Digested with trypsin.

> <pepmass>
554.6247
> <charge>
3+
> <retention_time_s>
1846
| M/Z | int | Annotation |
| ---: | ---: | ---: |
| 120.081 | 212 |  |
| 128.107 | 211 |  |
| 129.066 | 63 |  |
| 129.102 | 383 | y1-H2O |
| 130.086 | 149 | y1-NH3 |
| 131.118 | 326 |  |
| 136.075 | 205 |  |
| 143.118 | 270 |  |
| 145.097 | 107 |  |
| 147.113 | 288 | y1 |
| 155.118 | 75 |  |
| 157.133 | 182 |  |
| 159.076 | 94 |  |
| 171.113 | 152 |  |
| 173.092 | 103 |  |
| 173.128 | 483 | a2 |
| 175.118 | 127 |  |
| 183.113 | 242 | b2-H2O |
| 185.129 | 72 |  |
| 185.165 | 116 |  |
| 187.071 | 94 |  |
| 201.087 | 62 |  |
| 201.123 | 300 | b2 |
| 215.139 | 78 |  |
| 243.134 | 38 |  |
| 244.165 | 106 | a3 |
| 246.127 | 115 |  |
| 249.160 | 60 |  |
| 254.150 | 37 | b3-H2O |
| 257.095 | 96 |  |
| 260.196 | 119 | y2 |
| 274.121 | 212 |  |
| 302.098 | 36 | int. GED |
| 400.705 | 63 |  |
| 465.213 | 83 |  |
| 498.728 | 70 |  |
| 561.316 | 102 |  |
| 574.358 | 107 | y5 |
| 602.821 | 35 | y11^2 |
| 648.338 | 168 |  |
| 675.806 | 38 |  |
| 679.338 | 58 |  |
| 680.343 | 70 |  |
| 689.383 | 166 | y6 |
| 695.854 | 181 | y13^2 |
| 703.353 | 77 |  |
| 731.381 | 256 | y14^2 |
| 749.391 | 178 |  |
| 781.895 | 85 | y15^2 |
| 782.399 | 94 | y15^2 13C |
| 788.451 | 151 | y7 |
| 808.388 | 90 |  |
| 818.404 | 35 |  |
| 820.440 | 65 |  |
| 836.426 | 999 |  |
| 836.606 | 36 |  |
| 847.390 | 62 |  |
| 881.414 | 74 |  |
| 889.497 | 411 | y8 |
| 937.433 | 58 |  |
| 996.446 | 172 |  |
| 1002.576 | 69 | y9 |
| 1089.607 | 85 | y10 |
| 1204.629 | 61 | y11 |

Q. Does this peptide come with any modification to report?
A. The answer is no.

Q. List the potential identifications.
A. VTAGEDSITVDGKEIK, probability 99%

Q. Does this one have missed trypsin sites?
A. Yes, 1; the enzyme did not cut after K13.

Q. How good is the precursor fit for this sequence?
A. Expected m/z 554.6246; deviation +0.2 ppm.